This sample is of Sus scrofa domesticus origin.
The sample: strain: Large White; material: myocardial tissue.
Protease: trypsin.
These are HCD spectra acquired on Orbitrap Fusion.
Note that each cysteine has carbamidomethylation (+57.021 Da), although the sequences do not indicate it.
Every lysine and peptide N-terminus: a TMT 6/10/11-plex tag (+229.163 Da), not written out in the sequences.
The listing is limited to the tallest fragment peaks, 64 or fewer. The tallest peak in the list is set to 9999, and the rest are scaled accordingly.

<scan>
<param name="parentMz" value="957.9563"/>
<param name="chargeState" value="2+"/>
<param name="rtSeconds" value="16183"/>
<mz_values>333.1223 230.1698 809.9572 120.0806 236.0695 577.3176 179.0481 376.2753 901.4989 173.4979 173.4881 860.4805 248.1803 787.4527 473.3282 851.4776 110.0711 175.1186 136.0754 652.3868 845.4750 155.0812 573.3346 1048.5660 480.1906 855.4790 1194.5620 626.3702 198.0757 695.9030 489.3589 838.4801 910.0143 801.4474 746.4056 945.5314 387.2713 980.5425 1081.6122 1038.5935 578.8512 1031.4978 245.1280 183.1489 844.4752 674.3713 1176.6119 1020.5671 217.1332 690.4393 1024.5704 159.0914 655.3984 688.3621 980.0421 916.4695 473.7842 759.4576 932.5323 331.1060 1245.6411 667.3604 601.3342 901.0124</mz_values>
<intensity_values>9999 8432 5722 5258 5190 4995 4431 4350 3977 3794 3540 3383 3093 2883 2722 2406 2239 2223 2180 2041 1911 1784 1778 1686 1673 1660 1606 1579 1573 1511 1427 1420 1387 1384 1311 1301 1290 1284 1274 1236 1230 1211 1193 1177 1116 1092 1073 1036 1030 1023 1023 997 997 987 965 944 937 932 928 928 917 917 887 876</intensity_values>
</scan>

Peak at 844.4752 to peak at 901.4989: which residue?
The observed gap, 57.0237, agrees with the residue mass of glycine (G), 57.0215.

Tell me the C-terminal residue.
Cysteine, symbol C.

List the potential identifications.
- FAEPIGGFQCVFPGC 0.99

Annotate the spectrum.
imm. F (120.0806); y(1) (179.0481); whole tag (230.1698); y(2) (236.0695); y(3) (333.1223); y(4) (480.1906); b(3) (577.3176); b(4) (674.3713); a(5) (759.4576); b(5) (787.4527); b(6) (844.4752); b(7) (901.4989); a(8) (1020.5671); b(8) (1048.5660)

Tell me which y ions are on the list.
y1, y2, y3 and y4.

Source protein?
protein phosphatase methylesterase-1 (A0A480ECQ6), residues 465 to 479 (other genes whose proteins hold it: 2).

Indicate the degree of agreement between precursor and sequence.
The mass error is -1.4 ppm, as the calculated m/z is 957.9576.